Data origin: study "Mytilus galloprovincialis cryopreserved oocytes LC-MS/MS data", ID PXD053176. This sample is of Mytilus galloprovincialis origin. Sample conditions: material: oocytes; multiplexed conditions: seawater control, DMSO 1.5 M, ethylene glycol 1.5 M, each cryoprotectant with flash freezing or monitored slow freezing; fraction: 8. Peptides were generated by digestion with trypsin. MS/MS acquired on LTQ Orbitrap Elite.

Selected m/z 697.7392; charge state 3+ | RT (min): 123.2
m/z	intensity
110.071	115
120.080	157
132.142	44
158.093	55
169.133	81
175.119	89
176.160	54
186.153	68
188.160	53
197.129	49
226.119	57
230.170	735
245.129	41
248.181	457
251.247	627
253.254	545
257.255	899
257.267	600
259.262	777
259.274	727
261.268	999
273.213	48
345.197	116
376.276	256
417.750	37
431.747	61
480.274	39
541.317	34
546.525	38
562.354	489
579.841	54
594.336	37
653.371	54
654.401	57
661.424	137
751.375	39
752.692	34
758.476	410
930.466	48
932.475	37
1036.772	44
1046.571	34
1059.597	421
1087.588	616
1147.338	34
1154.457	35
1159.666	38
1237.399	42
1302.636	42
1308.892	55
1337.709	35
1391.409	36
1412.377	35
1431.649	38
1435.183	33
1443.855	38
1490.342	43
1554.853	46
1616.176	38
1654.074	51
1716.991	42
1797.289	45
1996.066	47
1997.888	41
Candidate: (+229.16)-DK(+229.16)C(+57.02)PQVFPVWK(+229.16) (prob. 0.99)
Modifications: a TMT 6/10/11-plex tag on the N-terminus, a TMT 6/10/11-plex tag on K2, carbamidomethylation on C3 and a TMT 6/10/11-plex tag on K11
Molecular formula: C90[13C]12H158N19[15N]3O22S
Calculated mass: 2090.1955 Da
Precursor mass error: +0.1 ppm
Explained intensity: 31%
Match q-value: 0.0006
Protein's organism: Mytilus galloprovincialis
Observed mass: 2090.196 Da
Order not fixed by the main ion series: K2-C3, V6-F7
Fragment assignments: 376.28: y1+, 562.35: y2+, 661.42: y3+, 758.48: y4+, 345.20: b1+, 431.75: b3++, 480.27: b4++, 1087.59: b5+, 1059.60: a5+, 120.08: immonium F, 230.17: tag ion